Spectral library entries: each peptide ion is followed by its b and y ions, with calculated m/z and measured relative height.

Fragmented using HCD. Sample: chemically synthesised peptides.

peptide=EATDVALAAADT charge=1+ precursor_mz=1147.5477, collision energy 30
<pre>
[120.066] 20 (y1)
[201.087] 220 (b2)
[235.092] 80 (y2)
[302.135] 120 (b3)
[306.130] 30 (y3)
[377.167] 70 (y4)
[417.162] 460 (b4)
[448.204] 60 (y5)
[516.230] 510 (b5)
[561.288] 90 (y6)
[587.267] 1000 (b6)
[700.351] 580 (b7)
[771.388] 580 (b8)
[842.425] 300 (b9)
[913.463] 30 (b10)
</pre>

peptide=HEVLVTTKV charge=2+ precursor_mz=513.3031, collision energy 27
<pre>
[118.086] 70 (y1)
[246.181] 580 (y2)
[267.109] 1000 (b2)
[347.229] 280 (y3)
[366.177] 370 (b3)
[448.277] 300 (y4)
[454.764] 170 (b8 2+)
[479.261] 450 (b4)
[547.345] 140 (y5)
[578.330] 840 (b5)
[660.429] 280 (y6)
[679.377] 520 (b6)
[759.497] 820 (y7)
[780.425] 800 (b7)
[888.540] 570 (y8)
[908.520] 100 (b8)
</pre>

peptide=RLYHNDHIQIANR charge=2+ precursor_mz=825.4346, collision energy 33
<pre>
[175.119] 242 (y1)
[270.192] 21 (b2)
[289.162] 21 (y2)
[360.199] 74 (y3)
[433.256] 32 (b3)
[468.725] 137 (b7 2+)
[473.283] 63 (y4)
[525.267] 105 (b8 2+)
[570.315] 42 (b4)
[589.297] 411 (b9 2+)
[601.342] 53 (y5)
[609.310] 53 (y10 2+)
[645.839] 137 (b10 2+)
[681.357] 84 (b11 2+)
[684.358] 42 (b5)
[690.842] 63 (y11 2+)
[714.426] 53 (y6)
[738.379] 84 (b12 2+)
[747.384] 74 (y12 2+)
[799.385] 926 (b6)
[851.485] 1000 (y7)
[936.443] 53 (b7)
[966.512] 53 (y8)
[1049.528] 74 (b8)
[1080.554] 74 (y9)
[1177.586] 53 (b9)
[1217.613] 63 (y10)
[1361.707] 21 (b11)
[1380.677] 63 (y11)
[1475.750] 105 (b12)
[1493.761] 84 (y12)
</pre>

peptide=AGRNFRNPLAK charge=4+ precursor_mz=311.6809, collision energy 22
<pre>
[147.113] 160 (y1)
[214.647] 60 (y4 2+)
[218.150] 160 (y2)
[272.812] 20 (b7 3+)
[331.234] 20 (y3)
[351.693] 70 (b6 2+)
[372.553] 10 (y9 3+)
[391.560] 220 (y10 3+)
[399.210] 10 (b4)
[408.715] 1000 (b7 2+)
[457.241] 40 (b8 2+)
[513.783] 40 (b9 2+)
</pre>

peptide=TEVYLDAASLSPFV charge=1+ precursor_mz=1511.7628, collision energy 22
<pre>
[362.207] 100 (y3)
[449.239] 80 (y4)
[606.313] 60 (b5)
[649.356] 40 (y6)
[720.393] 80 (y7)
[721.340] 60 (b6)
[791.430] 50 (y8)
[792.377] 150 (b7)
[863.415] 520 (b8)
[906.457] 40 (y9)
[950.447] 390 (b9)
[1063.531] 280 (b10)
[1150.563] 1000 (b11)
[1182.604] 40 (y11)
</pre>

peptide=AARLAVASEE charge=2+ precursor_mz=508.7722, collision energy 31
<pre>
[143.081] 30 (b2)
[148.060] 910 (y1)
[277.103] 190 (y2)
[291.690] 30 (b6 2+)
[299.183] 70 (b3)
[327.208] 40 (b7 2+)
[364.135] 150 (y3)
[370.724] 60 (b8 2+)
[435.172] 70 (y4)
[435.246] 20 (b9 2+)
[483.304] 240 (b5)
[534.241] 30 (y5)
[582.372] 730 (b6)
[653.409] 1000 (b7)
[740.441] 740 (b8)
[869.484] 760 (b9)
[874.463] 20 (y8)
</pre>

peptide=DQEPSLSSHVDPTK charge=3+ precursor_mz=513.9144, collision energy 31
<pre>
[147.113] 340 (y1)
[244.093] 750 (b2)
[248.160] 100 (y2)
[345.213] 980 (y3)
[373.135] 170 (b3)
[435.719] 120 (y8 2+)
[460.240] 180 (y4)
[492.261] 120 (y9 2+)
[535.777] 150 (y10 2+)
[559.309] 110 (y5)
[584.304] 1000 (y11 2+)
[696.367] 120 (y6)
[783.400] 160 (y7)
[870.432] 320 (y8)
[983.516] 100 (y9)
[1070.548] 140 (y10)
</pre>

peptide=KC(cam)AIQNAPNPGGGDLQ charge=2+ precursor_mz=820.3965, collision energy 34
<pre>
[147.076] 950 (y1)
[260.160] 300 (y2)
[289.133] 60 (b2)
[360.170] 90 (b3)
[473.254] 130 (b4)
[489.230] 30 (y5)
[546.252] 40 (y6)
[601.313] 100 (b5)
[643.305] 1000 (y7)
[715.356] 110 (b6)
[757.348] 40 (y8)
[786.393] 340 (b7)
[854.400] 160 (y9)
[883.445] 30 (b8)
[925.437] 30 (y10)
[997.488] 370 (b9)
[1151.563] 30 (b11)
[1208.584] 20 (b12)
[1380.632] 40 (b14)
</pre>

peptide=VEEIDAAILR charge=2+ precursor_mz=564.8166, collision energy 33
<pre>
[175.119] 130 (y1)
[229.118] 860 (b2)
[288.203] 110 (y2)
[358.161] 360 (b3)
[386.240] 10 (y7 2+)
[401.287] 120 (y3)
[471.245] 20 (b4)
[472.324] 200 (y4)
[543.361] 470 (y5)
[658.388] 830 (y6)
[771.472] 500 (y7)
[900.515] 1000 (y8)
[1029.557] 230 (y9)
</pre>

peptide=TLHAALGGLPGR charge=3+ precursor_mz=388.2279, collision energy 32
<pre>
[165.100] 290 (y3 2+)
[175.119] 250 (y1)
[232.140] 180 (y2)
[329.193] 1000 (y3)
[352.198] 170 (b3)
[423.235] 150 (b4)
[442.277] 30 (y4)
[466.272] 40 (b10 2+)
[494.272] 160 (b5)
[499.299] 50 (y5)
[556.320] 130 (y6)
[607.356] 40 (b6)
[664.378] 30 (b7)
[721.399] 120 (b8)
</pre>

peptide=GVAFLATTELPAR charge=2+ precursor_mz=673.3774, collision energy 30
<pre>
[157.097] 140 (b2)
[175.119] 120 (y1)
[228.134] 390 (b3)
[343.209] 250 (y3)
[375.203] 120 (b4)
[456.293] 180 (y4)
[488.287] 80 (b5)
[559.324] 60 (b6)
[585.336] 150 (y5)
[686.383] 260 (y6)
[787.431] 630 (y7)
[858.468] 1000 (y8)
[971.552] 460 (y9)
[1189.658] 80 (y11)
</pre>

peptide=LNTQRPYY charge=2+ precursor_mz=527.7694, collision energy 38
<pre>
[182.081] 360 (y1)
[228.134] 430 (b2)
[307.174] 20 (b5 2+)
[329.182] 80 (b3)
[345.145] 150 (y2)
[355.701] 10 (b6 2+)
[442.197] 350 (y3)
[598.298] 360 (y4)
[613.342] 90 (b5)
[726.357] 370 (y5)
[827.405] 1000 (y6)
[873.458] 30 (b7)
[941.448] 640 (y7)
</pre>

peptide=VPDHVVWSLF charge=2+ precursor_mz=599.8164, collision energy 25
<pre>
[166.086] 1000 (y1)
[279.170] 420 (y2)
[366.202] 90 (y3)
[417.219] 40 (b7 2+)
[449.214] 90 (b4)
[460.735] 220 (b8 2+)
[517.277] 180 (b9 2+)
[548.283] 270 (b5)
[550.282] 50 (y9 2+)
[552.282] 120 (y4)
[647.351] 410 (b6)
[651.350] 20 (y5)
[833.430] 360 (b7)
[920.462] 870 (b8)
[1002.504] 20 (y8)
[1033.547] 570 (b9)
[1099.557] 40 (y9)
</pre>